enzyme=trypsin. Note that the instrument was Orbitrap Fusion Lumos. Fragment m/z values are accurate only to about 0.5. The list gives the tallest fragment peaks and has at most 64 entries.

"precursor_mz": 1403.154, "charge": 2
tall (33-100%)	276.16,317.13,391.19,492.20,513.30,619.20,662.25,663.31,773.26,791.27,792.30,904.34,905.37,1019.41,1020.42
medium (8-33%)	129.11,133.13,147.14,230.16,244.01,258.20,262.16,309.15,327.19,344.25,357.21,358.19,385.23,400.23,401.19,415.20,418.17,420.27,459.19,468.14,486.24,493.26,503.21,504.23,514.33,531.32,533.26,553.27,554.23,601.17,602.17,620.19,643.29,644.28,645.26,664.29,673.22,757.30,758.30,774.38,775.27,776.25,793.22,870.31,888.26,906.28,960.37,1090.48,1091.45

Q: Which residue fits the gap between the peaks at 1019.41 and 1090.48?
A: The residue matching the gap of 71.07 is alanine (A), residue mass 71.04.

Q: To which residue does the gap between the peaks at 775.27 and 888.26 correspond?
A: Taking the difference yields 112.99, in agreement with leucine or isoleucine (L/I), residue mass 113.08.

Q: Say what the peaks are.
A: a2 or y1-H2O = 129.11; y1 = 147.14; y2 = 276.16; b3 = 317.13; y3 = 391.19; b4-H2O = 400.23; b4 = 418.17; y4 = 492.20; y4 iso1 = 493.26; a5 = 503.21; b5-H2O = 513.30; b5 = 531.32; y6-H2O = 644.28; y6-NH3 = 645.26; y6 = 662.25; b7-H2O = 757.30; b7 = 775.27; y7 = 791.27; y7 iso1 = 792.30; b8-H2O = 870.31; b8 = 888.26; y8 = 904.34; y8 iso1 = 905.37; y9 = 1019.41; y10 = 1090.48; y10 iso1 = 1091.45

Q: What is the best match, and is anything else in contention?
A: GVC[+57.0215]TLEDLADQGIDDLADIEGLTDEK
Confidence in the match: 99%
Close rivals: n/a

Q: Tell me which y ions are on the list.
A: y1, y2, y3, y4, y6, y7, y8, y9 and y10.

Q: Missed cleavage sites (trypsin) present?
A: No site was missed.

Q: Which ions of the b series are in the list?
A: b3, b4, b5, b7 and b8.